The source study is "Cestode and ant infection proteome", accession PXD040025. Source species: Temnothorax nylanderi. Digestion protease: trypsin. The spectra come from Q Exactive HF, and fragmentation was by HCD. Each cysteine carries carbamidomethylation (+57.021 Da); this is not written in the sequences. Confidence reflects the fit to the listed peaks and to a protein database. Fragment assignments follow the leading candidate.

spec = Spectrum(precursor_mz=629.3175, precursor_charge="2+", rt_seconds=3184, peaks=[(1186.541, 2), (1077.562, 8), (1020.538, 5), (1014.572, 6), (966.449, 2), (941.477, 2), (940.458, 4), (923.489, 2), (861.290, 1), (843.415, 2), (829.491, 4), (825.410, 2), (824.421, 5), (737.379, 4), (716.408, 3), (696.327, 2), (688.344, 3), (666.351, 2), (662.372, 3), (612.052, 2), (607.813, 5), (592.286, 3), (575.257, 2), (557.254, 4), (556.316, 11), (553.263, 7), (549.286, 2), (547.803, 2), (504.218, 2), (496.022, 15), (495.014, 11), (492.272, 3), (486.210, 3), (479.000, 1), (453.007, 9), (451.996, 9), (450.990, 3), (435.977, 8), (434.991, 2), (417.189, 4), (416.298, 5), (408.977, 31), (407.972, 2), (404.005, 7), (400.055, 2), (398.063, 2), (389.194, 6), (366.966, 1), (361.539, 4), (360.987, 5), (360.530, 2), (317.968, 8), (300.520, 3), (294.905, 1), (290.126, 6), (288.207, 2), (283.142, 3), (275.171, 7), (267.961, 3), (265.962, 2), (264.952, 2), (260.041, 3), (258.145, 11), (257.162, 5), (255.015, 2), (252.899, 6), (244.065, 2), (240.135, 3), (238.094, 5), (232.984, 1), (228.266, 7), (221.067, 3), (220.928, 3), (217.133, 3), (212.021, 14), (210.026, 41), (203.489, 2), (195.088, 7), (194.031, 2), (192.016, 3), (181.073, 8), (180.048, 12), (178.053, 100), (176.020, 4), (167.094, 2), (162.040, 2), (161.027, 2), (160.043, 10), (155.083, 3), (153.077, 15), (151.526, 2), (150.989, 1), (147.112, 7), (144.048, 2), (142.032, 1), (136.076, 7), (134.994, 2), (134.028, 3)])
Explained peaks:
immonium Y 136.08
y1 147.11
a1 153.08
b1 181.07
b2 238.09
y2-H2O 257.16
y2-NH3 258.15
y2 275.17
y4 553.26
b6 592.29
y5 666.35
y6 737.38
y7 824.42
y8 923.49
y9 1020.54
y10 1077.56
Best hit: [Carbamyl]-HGPVSAIYDQK - 0.90
Modifications: carbamylation on the N-terminus | Calculated monoisotopic mass: 1256.6150 Da | Explained intensity: 17% | Observed mass: 1256.620 Da